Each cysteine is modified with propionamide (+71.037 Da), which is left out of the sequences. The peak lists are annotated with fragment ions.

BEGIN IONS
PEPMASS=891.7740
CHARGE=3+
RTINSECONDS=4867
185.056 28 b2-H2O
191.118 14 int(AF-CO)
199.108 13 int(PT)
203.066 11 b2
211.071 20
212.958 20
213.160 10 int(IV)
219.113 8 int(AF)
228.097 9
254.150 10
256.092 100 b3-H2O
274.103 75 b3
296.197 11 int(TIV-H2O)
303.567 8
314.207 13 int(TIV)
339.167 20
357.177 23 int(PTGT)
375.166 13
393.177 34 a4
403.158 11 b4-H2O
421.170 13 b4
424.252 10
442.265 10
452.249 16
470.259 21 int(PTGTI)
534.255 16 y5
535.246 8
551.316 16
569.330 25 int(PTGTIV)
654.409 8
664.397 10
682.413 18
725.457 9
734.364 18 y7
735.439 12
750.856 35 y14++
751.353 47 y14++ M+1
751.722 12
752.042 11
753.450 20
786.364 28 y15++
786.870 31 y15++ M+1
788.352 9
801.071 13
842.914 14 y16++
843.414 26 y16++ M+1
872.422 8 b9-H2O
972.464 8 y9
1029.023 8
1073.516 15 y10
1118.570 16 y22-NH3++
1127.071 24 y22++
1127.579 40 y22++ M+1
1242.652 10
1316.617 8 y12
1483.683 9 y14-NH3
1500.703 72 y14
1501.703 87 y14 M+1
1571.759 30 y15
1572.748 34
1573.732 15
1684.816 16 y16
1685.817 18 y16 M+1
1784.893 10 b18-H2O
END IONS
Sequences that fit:
1. N[Deamidated]SAFPTGTIVLAPSGWTTHSISNGEK [85%]
Modifications: deamidation on N1 | Elemental formula: C118H181N31O40 | Precursor error: -3.0 ppm | Intensity explained: 74% | Bonds covered: 11 of 25 | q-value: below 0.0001 | From protein: Prostaglandin reductase 1 (PTGR1, Q3SZJ4) | Taxon: Bos taurus | Precursor neutral mass: 2672.300 Da | Residues the ladder does not order: N1-S2, P5-V10, P13-S14, G15-W16, T18-H19, S20-I21, S22-K26

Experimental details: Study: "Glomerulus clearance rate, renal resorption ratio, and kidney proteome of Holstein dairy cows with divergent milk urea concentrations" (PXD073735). The sample analysed here came from Bos taurus. Experimental condition: strain: German Holstein; material: kidney cortex and medulla; medium: total mixed ration, 15% crude protein. The sample was digested using trypsin. Mass spectrometer: Q Exactive HF.